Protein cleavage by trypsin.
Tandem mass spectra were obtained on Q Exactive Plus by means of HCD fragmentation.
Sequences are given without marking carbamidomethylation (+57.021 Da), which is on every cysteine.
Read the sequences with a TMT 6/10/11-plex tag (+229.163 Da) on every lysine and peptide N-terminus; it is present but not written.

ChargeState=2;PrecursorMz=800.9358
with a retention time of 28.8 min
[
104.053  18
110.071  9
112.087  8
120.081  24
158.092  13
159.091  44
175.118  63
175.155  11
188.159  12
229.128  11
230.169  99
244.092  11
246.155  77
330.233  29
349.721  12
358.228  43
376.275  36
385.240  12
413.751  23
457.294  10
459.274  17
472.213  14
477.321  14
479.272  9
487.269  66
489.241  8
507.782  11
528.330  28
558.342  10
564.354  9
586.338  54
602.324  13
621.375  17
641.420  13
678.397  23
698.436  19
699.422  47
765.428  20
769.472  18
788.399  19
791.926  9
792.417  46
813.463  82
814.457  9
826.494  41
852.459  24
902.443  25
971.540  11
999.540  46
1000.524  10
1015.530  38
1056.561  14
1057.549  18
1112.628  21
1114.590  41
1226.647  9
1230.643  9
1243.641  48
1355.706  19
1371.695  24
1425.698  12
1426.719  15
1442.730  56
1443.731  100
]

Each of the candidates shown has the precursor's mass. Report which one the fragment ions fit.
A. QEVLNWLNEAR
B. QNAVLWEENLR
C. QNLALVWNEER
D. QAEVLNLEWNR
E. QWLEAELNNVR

A, that is, QEVLNWLNEAR. b and y ions matched in the spectrum: 17 for A, 3 for B, 4 for C, 3 for D and 4 for E.

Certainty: 0.99
Peak identities:
- y1, 175.118
- y2, 246.155
- y4, 489.241
- y5, 602.324
- y6, 788.399
- y7, 902.443
- y8, 1015.530
- y9, 1114.590
- y10, 1243.641
- b1, 358.228
- b2, 487.269
- b3, 586.338
- b4, 699.422
- b5, 813.463
- b6, 999.540
- b7, 1112.628
- b9, 1355.706
- y1-NH3, 158.092
- y2-NH3, 229.128
- y4-NH3, 472.213
- a1, 330.233
- a2, 459.274
- a3, 558.342
- a6, 971.540
- precursor-H2O²⁺, 791.926
- precursor-NH3²⁺, 792.417
- internal NE, 244.092
- immonium R-NH3, 112.087
- immonium W, 159.091
- intact tag, 230.169